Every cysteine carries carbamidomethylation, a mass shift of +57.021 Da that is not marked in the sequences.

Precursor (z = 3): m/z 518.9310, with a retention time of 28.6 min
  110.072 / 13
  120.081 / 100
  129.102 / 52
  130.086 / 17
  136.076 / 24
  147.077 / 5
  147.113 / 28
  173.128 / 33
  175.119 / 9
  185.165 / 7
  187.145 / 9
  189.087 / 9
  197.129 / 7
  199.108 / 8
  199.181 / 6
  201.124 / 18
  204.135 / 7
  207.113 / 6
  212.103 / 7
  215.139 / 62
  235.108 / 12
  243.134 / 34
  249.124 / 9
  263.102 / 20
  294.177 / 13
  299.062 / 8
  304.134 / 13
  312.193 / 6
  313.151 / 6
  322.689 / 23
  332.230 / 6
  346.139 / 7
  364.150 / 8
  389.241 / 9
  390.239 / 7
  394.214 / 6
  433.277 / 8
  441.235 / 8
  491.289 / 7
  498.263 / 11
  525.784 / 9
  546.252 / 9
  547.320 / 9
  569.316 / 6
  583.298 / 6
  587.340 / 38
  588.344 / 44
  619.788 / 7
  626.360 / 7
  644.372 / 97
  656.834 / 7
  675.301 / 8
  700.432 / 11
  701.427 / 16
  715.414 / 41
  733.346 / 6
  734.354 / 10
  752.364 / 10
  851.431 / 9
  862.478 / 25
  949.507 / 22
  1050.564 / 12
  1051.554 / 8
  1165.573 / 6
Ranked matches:
* LEFDTSFAPNTGKK: high, 99%
Chemical formula: C70H107N17O23 | Bonds covered: 11 of 13 | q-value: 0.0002
Labelled peaks: 147.113 [y1] | 332.230 [y3] | 433.277 [y4] | 547.320 [y5] | 644.372 [y6] | 322.689 [y6++] | 715.414 [y7] | 862.478 [y8] | 949.507 [y9] | 1050.564 [y10] | 525.784 [y10++] | 1165.573 [y11] | 583.298 [y11++] | 656.834 [y12++] | 243.134 [b2] | 129.102 [y1-H2O] | 130.086 [y1-NH3] | 626.360 [y6-H2O] | 675.301 [b6-H2O] | 215.139 [a2] | 189.087 [TS internal] | 207.113 [SF-CO internal] | 212.103 [PN internal] | 235.108 [SF internal] | 263.102 [FD internal] | 313.151 [PNT internal] | 346.139 [FDT-H2O internal] | 364.150 [FDT internal] | 120.081 [imm F]

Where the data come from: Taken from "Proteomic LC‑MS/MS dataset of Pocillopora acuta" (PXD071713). The origin of the sample is Pocillopora acuta. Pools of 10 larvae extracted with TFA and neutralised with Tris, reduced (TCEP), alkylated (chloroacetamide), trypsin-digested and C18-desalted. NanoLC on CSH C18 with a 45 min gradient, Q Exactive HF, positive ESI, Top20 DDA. The sample: material: whole larvae (pool of 10); time: stage 4 settler. The proteins underwent trypsin digestion. Which instrument and fragmentation? Q Exactive HF and HCD.